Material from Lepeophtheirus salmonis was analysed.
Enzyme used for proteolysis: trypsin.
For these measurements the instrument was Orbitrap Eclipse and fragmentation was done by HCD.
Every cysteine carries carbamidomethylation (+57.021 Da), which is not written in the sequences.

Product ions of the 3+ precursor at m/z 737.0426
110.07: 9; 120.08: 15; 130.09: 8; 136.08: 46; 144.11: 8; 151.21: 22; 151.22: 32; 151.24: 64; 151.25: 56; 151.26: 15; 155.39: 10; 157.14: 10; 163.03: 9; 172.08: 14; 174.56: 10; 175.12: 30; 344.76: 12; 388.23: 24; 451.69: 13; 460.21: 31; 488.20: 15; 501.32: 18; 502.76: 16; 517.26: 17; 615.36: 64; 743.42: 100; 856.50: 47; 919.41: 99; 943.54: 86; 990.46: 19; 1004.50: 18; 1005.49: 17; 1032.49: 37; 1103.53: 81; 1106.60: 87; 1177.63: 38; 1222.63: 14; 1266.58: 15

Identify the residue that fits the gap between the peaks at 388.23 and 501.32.
The separation is 113.09, consistent with leucine or isoleucine (L/I) at residue mass 113.08.

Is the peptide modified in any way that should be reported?
None to report.

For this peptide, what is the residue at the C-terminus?
R, that is, arginine.

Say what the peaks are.
743.42  y6
919.41  b7
1106.60  y9
943.54  y8
1103.53  b9
615.36  y5
856.50  y7
136.08  Y immonium
1177.63  y10
1032.49  b8
460.21  b7(2+)
175.12  y1
388.23  y3
1004.50  a8
501.32  y4
120.08  F immonium
451.69  b7-17(2+)

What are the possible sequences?
AWRDEFNIAYSLQNINVR (99%)

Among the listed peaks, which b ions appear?
b7, b8 and b9.

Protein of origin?
Prominin1Alike [Acyrthosiphon pisum] (A0A0K2T7V4), residues 613 to 630; the same sequence is also encoded elsewhere (other genes: 1).

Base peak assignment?
m/z 743.42, ion y6, the last 6 residues (QNINVR), charge 1+.